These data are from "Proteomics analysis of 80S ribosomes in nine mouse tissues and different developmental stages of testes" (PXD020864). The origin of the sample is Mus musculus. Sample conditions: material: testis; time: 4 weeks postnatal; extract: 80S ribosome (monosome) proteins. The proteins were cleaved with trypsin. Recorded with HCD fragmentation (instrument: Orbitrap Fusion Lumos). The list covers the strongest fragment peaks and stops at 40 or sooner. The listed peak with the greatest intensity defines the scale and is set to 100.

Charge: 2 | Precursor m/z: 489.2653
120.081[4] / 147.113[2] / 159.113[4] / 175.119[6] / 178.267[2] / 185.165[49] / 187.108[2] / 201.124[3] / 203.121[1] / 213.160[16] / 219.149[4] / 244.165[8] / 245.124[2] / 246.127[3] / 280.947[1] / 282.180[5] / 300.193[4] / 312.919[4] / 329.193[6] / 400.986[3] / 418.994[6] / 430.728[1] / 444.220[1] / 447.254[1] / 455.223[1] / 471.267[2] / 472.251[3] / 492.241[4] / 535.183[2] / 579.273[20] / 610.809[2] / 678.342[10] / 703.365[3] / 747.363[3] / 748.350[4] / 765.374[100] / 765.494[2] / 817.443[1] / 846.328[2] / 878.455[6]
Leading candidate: VISVSTSER (0.99)
PTMs: none | Monoisotopic mass: 976.5189 Da | Matched intensity: 78% | Backbone bonds with an ion: 6 of 8 | Organism: Mus musculus | Neutral mass: 976.516 Da
Peak identities: 765.374 [y7]; 185.165 [a2]; 579.273 [y5]; 213.160 [b2]; 678.342 [y6]; 175.119 [y1]; 878.455 [y8]; 282.180 [b3-H2O]; 159.113 [int(SV-CO)]; 748.350 [y7-NH3]; 300.193 [b3]; 492.241 [y4]; 747.363 [y7-H2O]; 201.124 [int(IS)]; 187.108 [int(SV)]; 430.728 [y8-H2O²⁺]